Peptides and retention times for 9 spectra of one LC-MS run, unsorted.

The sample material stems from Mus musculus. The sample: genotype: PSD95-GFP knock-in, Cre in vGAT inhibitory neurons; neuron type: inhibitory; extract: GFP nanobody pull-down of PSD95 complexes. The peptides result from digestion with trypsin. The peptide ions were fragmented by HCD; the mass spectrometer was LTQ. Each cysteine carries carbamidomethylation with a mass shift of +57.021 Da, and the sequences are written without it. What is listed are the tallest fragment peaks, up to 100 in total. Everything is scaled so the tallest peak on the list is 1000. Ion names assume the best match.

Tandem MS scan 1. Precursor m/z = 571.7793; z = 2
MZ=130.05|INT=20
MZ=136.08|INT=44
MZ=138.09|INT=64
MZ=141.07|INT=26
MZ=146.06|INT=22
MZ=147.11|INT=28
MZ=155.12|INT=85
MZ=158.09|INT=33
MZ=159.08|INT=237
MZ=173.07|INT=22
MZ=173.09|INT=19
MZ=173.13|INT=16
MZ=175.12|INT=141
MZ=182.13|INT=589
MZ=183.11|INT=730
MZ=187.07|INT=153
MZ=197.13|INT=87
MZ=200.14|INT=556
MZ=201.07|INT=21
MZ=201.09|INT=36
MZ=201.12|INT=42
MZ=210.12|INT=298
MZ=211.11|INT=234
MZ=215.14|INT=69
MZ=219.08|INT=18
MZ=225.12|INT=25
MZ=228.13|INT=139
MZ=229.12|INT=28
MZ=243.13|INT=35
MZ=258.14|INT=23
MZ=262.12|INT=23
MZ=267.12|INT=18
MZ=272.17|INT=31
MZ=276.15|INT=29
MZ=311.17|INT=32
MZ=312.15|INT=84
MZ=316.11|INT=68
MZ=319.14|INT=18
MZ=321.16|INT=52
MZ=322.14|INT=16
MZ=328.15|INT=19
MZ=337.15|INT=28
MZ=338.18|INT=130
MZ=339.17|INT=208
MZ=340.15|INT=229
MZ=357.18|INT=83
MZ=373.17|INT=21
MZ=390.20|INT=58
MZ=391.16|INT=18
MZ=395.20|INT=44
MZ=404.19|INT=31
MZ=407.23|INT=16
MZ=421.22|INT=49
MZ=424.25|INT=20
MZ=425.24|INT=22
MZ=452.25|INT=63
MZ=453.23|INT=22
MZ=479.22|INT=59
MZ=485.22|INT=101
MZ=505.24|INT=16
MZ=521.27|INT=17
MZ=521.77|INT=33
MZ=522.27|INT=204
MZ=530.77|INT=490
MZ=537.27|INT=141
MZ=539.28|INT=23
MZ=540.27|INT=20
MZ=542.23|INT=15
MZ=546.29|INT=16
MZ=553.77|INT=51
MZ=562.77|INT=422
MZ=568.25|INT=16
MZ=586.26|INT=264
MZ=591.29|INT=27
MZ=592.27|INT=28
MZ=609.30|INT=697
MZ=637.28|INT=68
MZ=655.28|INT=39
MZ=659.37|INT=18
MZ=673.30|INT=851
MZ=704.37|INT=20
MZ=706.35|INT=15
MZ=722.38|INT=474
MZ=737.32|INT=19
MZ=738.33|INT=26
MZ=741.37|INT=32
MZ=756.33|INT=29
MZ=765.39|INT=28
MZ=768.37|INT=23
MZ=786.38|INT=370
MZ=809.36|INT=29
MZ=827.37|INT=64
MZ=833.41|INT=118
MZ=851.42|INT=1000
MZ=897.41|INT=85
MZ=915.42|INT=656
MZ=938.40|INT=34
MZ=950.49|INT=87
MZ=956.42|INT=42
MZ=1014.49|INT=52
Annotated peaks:
175.12: y_1 +R
338.18: y_2 +Y
485.22: y_3 +M[Oxidation]
586.26: y_4 +T
673.30: y_5 +S
337.15: y_5(2+)
786.38: y_6 +L
915.42: y_7 +E
1014.49: y_8 +V
228.13: b_2 +QV
357.18: b_3 +E
158.09: y_1-NH3
321.16: y_2-NH3
421.22: y_3-CH4SO
522.27: y_4-CH4SO
568.25: y_4-H2O
609.30: y_5-CH4SO
655.28: y_5-H2O
328.15: y_5-H2O(2+)
722.38: y_6-CH4SO
768.37: y_6-H2O
851.42: y_7-CH4SO
897.41: y_7-H2O
950.49: y_8-CH4SO
210.12: b_2-H2O
211.11: b_2-NH3
339.17: b_3-H2O
340.15: b_3-NH3
452.25: b_4-H2O
453.23: b_4-NH3
539.28: b_5-H2O
540.27: b_5-NH3
200.14: a_2
562.77: p-H2O(2+)
173.13: internal LS-CO
183.11: internal LS-H2O
201.12: internal LS
215.14: internal EL-CO
225.12: internal EL-H2O
229.12: internal VE
243.13: internal EL
136.08: immonium Y
Top hit: QVELSTM[Oxidation]YR (99%)
tR = 25.7 min

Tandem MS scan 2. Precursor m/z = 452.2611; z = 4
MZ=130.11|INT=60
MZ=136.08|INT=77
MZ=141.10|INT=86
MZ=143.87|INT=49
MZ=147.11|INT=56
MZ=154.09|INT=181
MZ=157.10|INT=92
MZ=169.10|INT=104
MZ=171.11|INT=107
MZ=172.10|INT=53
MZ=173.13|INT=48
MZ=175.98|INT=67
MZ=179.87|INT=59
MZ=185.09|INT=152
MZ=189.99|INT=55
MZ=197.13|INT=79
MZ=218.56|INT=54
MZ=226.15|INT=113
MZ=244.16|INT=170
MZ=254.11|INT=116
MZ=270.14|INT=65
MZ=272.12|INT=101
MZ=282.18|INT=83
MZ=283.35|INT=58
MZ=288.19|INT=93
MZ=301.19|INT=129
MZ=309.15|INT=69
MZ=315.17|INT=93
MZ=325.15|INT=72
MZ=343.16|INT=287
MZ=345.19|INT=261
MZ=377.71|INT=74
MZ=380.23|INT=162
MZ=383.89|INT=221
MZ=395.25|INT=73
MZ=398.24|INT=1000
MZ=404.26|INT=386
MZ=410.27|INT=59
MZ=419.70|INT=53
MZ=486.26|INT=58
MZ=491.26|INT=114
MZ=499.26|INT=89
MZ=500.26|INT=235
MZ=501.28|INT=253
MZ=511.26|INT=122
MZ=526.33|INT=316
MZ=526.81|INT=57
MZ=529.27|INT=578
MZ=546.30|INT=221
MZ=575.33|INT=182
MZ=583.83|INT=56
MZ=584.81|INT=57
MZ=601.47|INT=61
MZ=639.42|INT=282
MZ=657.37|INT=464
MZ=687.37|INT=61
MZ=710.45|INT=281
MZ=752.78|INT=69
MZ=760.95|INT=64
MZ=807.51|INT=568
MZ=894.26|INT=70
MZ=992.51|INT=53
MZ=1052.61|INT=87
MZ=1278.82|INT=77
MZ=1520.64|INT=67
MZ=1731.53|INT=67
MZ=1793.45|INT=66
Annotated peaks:
147.11: y_1 +K
244.16: y_2 +P
301.19: y_3 +G
398.24: y_4 +P
526.33: y_5 +K
639.42: y_6 +L
710.45: y_7 +A
807.51: y_8 +P
404.26: y_8(2+)
1052.61: y_11 +SSA
526.81: y_11(2+)
575.33: y_12(2+) +P
383.89: y_12(3+)
345.19: b_3 +RTS
529.27: b_5 +PS
657.37: b_6 +K
377.71: b_7(2+) +P
500.26: b_10(2+) +SSA
226.15: y_2-H2O
380.23: y_4-H2O
511.26: b_5-H2O
491.26: b_10-H2O(2+)
501.28: a_5
141.10: internal AP-CO
157.10: internal SP-CO
169.10: internal AP
185.09: internal SP
254.11: internal SPS-H2O
272.12: internal SPS
282.18: internal PAL
343.16: internal PSSA
410.27: internal PALK
Top hit: RTSPSKPSSAPALKPGPK (99%)
tR = 8.9 min

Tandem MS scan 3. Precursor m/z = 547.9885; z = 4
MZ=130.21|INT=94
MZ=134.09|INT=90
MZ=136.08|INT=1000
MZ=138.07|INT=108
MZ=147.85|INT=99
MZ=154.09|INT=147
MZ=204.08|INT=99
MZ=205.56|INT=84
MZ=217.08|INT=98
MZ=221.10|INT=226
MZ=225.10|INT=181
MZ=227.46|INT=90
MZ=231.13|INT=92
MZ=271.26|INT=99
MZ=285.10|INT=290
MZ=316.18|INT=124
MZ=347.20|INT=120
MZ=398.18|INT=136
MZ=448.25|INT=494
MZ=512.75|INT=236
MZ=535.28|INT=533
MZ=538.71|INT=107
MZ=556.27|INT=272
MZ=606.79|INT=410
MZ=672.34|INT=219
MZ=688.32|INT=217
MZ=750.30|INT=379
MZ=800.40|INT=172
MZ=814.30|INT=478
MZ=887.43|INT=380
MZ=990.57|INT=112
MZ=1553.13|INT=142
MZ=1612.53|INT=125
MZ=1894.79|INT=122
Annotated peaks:
347.20: y_3 +ATR
448.25: y_4 +T
535.28: y_5 +S
672.34: y_6 +H
800.40: y_7 +Q
887.43: y_8 +S
512.75: y_9(2+) +H
556.27: y_10(2+) +S
606.79: y_11(2+) +T
688.32: y_12(2+) +Y
285.10: b_2 +HM[Oxidation]
398.18: b_3 +L
814.30: b_7
221.10: b_2-CH4SO
750.30: b_13-H2O(2+)
225.10: internal SH
136.08: immonium Y
Top hit: HM[Oxidation]LGEDDYTSHSQHSTATR (99%)
tR = 9.6 min

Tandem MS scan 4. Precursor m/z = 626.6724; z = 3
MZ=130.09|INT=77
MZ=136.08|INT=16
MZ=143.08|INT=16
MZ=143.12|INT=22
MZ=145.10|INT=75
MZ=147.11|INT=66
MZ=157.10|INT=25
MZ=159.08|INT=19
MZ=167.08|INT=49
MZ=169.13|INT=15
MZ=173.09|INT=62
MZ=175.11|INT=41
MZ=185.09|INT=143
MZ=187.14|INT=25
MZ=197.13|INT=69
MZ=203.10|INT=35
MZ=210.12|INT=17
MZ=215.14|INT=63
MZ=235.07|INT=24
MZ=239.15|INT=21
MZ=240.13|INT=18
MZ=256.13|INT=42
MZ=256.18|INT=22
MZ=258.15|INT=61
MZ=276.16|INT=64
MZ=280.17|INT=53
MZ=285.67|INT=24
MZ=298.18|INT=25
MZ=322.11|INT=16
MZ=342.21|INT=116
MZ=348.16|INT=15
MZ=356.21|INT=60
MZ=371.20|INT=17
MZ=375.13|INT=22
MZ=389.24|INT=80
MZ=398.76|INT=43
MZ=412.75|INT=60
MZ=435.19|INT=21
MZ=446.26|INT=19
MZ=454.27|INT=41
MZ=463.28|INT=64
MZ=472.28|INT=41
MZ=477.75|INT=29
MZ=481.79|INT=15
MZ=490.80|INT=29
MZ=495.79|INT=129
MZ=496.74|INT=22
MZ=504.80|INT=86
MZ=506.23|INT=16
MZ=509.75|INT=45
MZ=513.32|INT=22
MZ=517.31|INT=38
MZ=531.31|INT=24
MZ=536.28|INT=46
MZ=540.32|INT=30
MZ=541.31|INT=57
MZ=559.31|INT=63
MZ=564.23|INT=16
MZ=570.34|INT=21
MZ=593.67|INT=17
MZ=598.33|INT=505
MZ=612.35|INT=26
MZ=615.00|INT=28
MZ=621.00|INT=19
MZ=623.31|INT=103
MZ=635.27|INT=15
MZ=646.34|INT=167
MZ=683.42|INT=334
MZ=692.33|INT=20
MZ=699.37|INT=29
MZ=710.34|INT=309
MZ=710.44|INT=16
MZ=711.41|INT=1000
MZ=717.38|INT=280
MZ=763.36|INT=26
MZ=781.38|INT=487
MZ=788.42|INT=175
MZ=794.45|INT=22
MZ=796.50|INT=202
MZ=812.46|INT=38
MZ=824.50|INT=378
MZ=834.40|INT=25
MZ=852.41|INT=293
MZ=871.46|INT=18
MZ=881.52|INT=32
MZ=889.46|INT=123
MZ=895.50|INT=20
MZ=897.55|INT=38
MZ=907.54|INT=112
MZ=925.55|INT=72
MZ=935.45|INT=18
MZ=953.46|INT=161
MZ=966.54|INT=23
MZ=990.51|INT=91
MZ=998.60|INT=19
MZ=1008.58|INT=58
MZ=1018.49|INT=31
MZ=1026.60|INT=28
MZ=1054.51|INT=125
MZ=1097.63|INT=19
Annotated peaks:
147.11: y_1 +K
276.16: y_2 +E
389.24: y_3 +L
536.28: y_4 +M[Oxidation]
623.31: y_5 +S
710.34: y_6 +S
781.38: y_7 +A
852.41: y_8 +A
953.46: y_9 +T
1054.51: y_10 +T
256.18: b_2 +VR
371.20: b_3 +D
541.31: b_5 +GL
598.33: b_6 +G
711.41: b_7 +I
356.21: b_7(2+)
824.50: b_8 +L
412.75: b_8(2+)
925.55: b_9 +T
463.28: b_9(2+)
1026.60: b_10 +T
1097.63: b_11 +A
130.09: y_1-NH3
258.15: y_2-H2O
472.28: y_4-CH4SO
559.31: y_5-CH4SO
646.34: y_6-CH4SO
692.33: y_6-H2O
763.36: y_7-H2O
788.42: y_8-CH4SO
834.40: y_8-H2O
889.46: y_9-CH4SO
935.45: y_9-H2O
990.51: y_10-CH4SO
717.38: y_14-NH3(2+)
239.15: b_2-NH3
907.54: b_9-H2O
454.27: b_9-H2O(2+)
1008.58: b_10-H2O
504.80: b_10-H2O(2+)
540.32: b_11-H2O(2+)
513.32: a_5
570.34: a_6
683.42: a_7
796.50: a_8
897.55: a_9
998.60: a_10
621.00: p-NH3(3+)
143.08: internal AA
145.10: internal TA-CO
159.08: internal AS
173.09: internal TA
175.11: internal TT-CO
185.09: internal TT-H2O
187.14: internal LT-CO
197.13: internal LT-H2O
203.10: internal TT
215.14: internal LT
235.07: internal SM[Oxidation]
322.11: internal SSM[Oxidation]
348.16: internal SM[Oxidation]L
435.19: internal SSM[Oxidation]L
Top hit: VRDGLGILTTAASSM[Oxidation]LEK (99%)
tR = 60.7 min

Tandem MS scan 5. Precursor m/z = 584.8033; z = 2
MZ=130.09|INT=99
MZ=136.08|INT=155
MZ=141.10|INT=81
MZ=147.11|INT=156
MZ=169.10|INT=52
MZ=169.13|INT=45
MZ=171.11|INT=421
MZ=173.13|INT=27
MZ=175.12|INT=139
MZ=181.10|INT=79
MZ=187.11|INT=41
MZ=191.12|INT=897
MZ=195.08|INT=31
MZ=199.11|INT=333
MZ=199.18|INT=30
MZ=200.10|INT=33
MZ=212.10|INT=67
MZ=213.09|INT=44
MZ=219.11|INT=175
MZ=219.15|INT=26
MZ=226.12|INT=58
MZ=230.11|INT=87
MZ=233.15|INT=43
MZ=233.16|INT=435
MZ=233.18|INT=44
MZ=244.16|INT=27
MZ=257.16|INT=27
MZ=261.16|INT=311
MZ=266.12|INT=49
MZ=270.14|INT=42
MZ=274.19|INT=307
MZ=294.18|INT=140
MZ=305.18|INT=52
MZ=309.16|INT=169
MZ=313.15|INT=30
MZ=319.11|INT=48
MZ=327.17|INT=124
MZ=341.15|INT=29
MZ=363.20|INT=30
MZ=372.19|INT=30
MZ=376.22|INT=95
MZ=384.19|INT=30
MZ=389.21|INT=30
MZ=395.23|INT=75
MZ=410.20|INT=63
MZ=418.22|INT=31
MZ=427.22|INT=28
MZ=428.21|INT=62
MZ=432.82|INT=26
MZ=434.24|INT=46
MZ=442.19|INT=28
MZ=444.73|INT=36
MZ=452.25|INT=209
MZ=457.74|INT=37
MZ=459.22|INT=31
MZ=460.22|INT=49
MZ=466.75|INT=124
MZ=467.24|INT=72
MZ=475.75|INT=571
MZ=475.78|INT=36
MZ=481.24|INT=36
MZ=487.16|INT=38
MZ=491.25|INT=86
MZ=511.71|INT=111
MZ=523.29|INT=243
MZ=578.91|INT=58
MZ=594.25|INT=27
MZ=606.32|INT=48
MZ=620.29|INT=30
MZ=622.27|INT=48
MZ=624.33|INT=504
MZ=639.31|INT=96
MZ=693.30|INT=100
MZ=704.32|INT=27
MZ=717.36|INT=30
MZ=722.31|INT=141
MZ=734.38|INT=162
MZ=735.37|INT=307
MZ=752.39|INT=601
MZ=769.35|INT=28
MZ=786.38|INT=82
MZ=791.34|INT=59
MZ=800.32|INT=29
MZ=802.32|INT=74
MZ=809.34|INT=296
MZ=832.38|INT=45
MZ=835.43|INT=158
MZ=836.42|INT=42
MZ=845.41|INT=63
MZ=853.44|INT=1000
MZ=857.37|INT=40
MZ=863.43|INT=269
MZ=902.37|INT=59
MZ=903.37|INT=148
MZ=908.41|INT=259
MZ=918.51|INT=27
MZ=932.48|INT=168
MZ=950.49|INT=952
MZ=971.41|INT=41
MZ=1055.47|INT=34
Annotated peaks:
147.11: y_1 +K
294.18: y_2 +F
395.23: y_3 +T
452.25: y_4 +G
523.29: y_5 +A
624.33: y_6 +T
752.39: y_7 +Q
853.44: y_8 +T
427.22: y_8(2+)
950.49: y_9 +P
475.75: y_9(2+)
219.11: b_2 +AF
717.36: b_7
130.09: y_1-NH3
434.24: y_4-H2O
606.32: y_6-H2O
734.38: y_7-H2O
735.37: y_7-NH3
835.43: y_8-H2O
836.42: y_8-NH3
418.22: y_8-H2O(2+)
932.48: y_9-H2O
466.75: y_9-H2O(2+)
467.24: y_9-NH3(2+)
191.12: a_2
171.11: internal PT-CO
181.10: internal PT-H2O
199.11: internal PT
212.10: internal TQ-H2O
230.11: internal TQ
309.16: internal PTQ-H2O
327.17: internal PTQ
428.21: internal PTQT
Top hit: AFPTQTAGTFK (99%)
tR = 33.3 min

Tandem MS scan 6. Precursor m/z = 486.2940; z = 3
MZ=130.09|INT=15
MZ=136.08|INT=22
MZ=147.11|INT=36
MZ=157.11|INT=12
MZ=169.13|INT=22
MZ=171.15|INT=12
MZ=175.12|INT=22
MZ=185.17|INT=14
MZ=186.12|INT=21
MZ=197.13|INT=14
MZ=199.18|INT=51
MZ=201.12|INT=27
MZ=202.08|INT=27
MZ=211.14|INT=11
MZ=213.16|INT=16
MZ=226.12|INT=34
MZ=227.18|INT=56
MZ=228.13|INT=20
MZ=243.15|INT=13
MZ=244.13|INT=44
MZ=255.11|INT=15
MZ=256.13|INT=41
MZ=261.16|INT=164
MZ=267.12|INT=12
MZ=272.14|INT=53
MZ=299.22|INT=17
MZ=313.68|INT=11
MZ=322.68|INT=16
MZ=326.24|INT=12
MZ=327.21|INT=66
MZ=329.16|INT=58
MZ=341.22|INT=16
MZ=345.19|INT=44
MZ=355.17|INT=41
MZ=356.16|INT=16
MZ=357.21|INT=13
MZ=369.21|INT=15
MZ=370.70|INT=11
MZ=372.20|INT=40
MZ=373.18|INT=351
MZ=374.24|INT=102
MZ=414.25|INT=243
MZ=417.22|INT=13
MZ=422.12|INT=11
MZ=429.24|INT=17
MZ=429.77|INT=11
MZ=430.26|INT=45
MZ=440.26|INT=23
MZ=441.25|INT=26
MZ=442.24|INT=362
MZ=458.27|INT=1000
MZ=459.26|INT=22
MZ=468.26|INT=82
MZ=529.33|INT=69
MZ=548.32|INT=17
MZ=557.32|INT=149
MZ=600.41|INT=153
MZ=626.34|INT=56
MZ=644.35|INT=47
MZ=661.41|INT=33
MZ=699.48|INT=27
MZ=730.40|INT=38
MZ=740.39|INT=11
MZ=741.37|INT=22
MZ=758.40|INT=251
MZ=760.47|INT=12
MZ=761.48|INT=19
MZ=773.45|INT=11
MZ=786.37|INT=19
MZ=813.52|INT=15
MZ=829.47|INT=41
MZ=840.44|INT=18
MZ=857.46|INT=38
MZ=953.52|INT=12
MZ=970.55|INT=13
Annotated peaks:
147.11: y_1 +K
261.16: y_2 +N
374.24: y_3 +I
600.41: y_5 +LL
699.48: y_6 +V
813.52: y_7 +N
327.21: b_3 +RAV
557.32: b_5 +MV
644.35: b_6 +S
322.68: b_6(2+)
758.40: b_7 +N
857.46: b_8 +V
429.24: b_8(2+)
970.55: b_9 +L
130.09: y_1-NH3
243.15: y_2-H2O
244.13: y_2-NH3
357.21: y_3-NH3
626.34: b_6-H2O
313.68: b_6-H2O(2+)
740.39: b_7-H2O
741.37: b_7-NH3
370.70: b_7-H2O(2+)
840.44: b_8-NH3
953.52: b_9-NH3
299.22: a_3
529.33: a_5
730.40: a_7
829.47: a_8
326.24: internal VLL
341.22: internal LIN
Top hit: RAVMVSNVLLINK (99%)
tR = 52.2 min

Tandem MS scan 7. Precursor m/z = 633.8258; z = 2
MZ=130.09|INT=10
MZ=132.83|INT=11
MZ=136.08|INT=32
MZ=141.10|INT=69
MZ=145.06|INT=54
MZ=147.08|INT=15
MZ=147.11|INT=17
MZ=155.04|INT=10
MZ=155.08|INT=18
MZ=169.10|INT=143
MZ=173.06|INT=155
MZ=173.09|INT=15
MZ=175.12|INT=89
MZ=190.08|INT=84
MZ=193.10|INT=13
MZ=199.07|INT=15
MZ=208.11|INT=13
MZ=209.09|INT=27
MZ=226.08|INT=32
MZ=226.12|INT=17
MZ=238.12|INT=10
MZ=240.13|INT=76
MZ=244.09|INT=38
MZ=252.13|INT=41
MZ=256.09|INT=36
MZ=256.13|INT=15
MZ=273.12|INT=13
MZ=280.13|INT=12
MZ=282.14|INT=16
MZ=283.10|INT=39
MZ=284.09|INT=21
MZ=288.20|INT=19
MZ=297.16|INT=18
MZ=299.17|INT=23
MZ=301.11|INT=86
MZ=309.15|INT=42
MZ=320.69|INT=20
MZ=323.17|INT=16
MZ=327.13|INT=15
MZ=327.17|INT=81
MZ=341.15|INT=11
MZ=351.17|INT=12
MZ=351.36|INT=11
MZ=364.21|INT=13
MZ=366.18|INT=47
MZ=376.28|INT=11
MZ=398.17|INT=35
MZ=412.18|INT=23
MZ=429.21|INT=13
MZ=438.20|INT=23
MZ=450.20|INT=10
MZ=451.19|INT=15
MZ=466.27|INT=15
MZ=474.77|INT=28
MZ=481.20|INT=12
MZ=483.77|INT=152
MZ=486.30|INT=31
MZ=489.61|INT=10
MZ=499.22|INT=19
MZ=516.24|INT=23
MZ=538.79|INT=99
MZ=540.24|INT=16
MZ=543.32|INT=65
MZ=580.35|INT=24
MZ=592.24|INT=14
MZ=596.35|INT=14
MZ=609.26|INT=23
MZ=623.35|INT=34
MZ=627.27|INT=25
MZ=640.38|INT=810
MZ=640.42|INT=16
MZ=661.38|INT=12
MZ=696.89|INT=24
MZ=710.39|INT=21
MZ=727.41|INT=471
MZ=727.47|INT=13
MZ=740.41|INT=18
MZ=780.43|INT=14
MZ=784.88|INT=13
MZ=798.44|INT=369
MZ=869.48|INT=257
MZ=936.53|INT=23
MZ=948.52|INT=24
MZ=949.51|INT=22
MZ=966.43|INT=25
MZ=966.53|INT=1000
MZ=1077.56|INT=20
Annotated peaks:
175.12: y_1 +R
288.20: y_2 +L
486.30: y_4 +PT
543.32: y_5 +G
640.38: y_6 +P
320.69: y_6(2+)
727.41: y_7 +S
364.21: y_7(2+)
798.44: y_8 +A
869.48: y_9 +A
966.53: y_10 +P
483.77: y_10(2+)
173.06: b_2 +GD
301.11: b_3 +Q
398.17: b_4 +P
540.24: b_6 +AA
627.27: b_7 +S
623.35: y_6-NH3
710.39: y_7-NH3
780.43: y_8-H2O
948.52: y_10-H2O
949.51: y_10-NH3
474.77: y_10-H2O(2+)
1077.56: y_11-NH3
538.79: y_11-H2O(2+)
155.04: b_2-H2O
283.10: b_3-H2O
284.09: b_3-NH3
451.19: b_5-H2O
609.26: b_7-H2O
145.06: a_2
273.12: a_3
141.10: internal PA-CO
155.08: internal PG
169.10: internal PA
226.12: internal QP
238.12: internal ASP-H2O
240.13: internal PAA
244.09: internal DQ
252.13: internal PGP
256.13: internal ASP
297.16: internal QPA
327.17: internal PAAS
341.15: internal DQP
412.18: internal DQPA
466.27: internal PGPTL
Top hit: GDQPAASPGPTLR (99%)
tR = 18.1 min

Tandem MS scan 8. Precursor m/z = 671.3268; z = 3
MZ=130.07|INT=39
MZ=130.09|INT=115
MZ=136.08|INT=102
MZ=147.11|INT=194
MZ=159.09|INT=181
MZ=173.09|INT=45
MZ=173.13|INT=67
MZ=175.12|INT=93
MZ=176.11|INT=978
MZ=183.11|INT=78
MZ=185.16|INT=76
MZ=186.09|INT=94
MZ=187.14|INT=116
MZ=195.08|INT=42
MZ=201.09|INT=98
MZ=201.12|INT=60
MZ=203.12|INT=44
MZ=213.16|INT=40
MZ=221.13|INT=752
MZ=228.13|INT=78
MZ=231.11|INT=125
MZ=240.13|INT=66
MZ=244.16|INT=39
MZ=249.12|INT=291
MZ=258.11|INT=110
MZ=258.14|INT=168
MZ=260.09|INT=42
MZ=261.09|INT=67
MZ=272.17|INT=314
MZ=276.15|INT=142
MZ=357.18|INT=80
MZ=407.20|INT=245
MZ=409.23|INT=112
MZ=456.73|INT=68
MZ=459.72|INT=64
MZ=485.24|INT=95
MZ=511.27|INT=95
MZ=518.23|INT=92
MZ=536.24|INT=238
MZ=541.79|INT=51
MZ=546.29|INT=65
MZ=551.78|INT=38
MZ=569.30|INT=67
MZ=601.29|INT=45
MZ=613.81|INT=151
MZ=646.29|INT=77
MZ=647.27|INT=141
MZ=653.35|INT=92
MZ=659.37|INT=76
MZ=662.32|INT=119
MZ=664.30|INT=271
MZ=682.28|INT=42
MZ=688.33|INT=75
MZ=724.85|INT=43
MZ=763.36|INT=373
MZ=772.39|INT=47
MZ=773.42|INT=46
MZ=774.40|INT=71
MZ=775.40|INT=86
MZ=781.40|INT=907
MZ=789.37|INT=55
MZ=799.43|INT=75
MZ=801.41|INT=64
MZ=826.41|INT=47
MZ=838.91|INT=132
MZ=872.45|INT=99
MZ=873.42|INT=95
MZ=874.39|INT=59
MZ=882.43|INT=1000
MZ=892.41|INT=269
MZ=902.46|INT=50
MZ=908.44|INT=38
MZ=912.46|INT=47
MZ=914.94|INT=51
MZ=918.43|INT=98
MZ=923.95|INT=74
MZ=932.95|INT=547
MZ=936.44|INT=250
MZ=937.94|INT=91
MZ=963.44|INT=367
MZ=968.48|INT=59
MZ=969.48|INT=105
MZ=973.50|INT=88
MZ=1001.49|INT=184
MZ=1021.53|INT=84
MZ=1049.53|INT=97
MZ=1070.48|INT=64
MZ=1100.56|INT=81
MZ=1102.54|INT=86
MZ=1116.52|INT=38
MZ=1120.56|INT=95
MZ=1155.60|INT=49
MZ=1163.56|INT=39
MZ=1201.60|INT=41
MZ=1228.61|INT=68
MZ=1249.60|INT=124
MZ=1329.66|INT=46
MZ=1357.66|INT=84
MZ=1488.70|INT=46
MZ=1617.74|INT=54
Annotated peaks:
147.11: y_1 +K
276.15: y_2 +E
407.20: y_3 +M
536.24: y_4 +E
664.30: y_5 +Q
763.36: y_6 +V
892.41: y_7 +E
963.44: y_8 +A
1163.56: y_10 +SI
724.85: y_12(2+) +RE
781.40: y_13(2+) +L
838.91: y_14(2+) +D
882.43: y_15(2+) +S
932.95: y_16(2+) +T
249.12: b_2 +FT
936.44: b_8
1049.53: b_9 +I
1120.56: b_10 +A
1249.60: b_11 +E
130.09: y_1-NH3
258.14: y_2-H2O
518.23: y_4-H2O
646.29: y_5-H2O
647.27: y_5-NH3
874.39: y_7-H2O
772.39: y_13-H2O(2+)
873.42: y_15-H2O(2+)
923.95: y_16-H2O(2+)
231.11: b_2-H2O
918.43: b_8-H2O
459.72: b_8-H2O(2+)
551.78: b_10-H2O(2+)
221.13: a_2
908.44: a_8
1021.53: a_9
173.09: internal AE-CO
173.13: internal SI-CO
183.11: internal SI-H2O
201.09: internal AE
201.12: internal SI
228.13: internal VQ
258.11: internal QE
261.09: internal EM
357.18: internal EVQ
Top hit: FTSDLRESIAEVQEMEK (99%)
tR = 64.2 min

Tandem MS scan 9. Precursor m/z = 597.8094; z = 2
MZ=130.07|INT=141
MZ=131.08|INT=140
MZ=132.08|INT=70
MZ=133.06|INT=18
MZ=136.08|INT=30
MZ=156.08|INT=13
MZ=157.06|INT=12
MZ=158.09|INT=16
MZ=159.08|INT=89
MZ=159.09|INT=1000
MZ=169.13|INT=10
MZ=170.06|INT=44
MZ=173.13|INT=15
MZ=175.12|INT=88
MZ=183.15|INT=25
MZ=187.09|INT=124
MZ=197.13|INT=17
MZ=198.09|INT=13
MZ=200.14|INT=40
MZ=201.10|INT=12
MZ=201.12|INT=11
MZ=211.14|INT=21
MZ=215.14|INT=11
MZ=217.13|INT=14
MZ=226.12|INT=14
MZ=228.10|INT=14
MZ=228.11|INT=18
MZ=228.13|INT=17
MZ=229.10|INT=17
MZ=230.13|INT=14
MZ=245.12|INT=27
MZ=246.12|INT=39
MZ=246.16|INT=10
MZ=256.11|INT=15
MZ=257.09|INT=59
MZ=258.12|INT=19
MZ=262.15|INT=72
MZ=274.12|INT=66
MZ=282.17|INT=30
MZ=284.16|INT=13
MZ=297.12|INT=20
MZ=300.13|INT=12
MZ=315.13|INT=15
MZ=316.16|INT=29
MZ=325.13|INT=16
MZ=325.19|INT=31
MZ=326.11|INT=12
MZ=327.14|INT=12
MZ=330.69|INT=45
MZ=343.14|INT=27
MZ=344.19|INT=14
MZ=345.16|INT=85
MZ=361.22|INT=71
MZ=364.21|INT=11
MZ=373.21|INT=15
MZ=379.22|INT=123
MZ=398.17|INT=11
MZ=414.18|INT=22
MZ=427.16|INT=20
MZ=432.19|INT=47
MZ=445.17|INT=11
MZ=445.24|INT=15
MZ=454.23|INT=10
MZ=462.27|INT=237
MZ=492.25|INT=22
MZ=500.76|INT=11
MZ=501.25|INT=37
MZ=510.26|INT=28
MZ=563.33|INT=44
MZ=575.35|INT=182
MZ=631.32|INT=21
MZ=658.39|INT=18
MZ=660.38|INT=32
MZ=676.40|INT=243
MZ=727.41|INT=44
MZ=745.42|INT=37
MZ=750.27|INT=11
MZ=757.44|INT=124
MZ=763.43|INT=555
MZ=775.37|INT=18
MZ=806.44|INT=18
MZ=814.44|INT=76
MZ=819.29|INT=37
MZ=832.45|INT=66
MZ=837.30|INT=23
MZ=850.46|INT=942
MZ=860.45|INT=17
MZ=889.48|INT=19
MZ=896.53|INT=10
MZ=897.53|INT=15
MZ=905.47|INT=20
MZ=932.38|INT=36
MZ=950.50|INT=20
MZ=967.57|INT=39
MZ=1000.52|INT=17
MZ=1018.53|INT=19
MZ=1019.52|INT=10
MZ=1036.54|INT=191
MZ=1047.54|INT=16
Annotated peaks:
175.12: y_1 +R
262.15: y_2 +S
361.22: y_3 +V
462.27: y_4 +T
575.35: y_5 +L
676.40: y_6 +T
763.43: y_7 +S
850.46: y_8 +S
1036.54: y_9 +W
159.08: b_2 +SA
345.16: b_3 +W
432.19: b_4 +S
158.09: y_1-NH3
245.12: y_2-NH3
344.19: y_3-NH3
445.24: y_4-NH3
658.39: y_6-H2O
745.42: y_7-H2O
373.21: y_7-H2O(2+)
832.45: y_8-H2O
1018.53: y_9-H2O
1019.52: y_9-NH3
510.26: y_9-NH3(2+)
327.14: b_3-H2O
414.18: b_4-H2O
131.08: a_2
173.13: internal TV-CO
197.13: internal TL-H2O
201.12: internal TV
215.14: internal TL
230.13: internal AW-CO
246.12: internal WS-CO
256.11: internal WS-H2O
258.12: internal AW
274.12: internal WS
159.09: immonium W
Top hit: SAWSSTLTVSR (99%)
tR = 41.0 min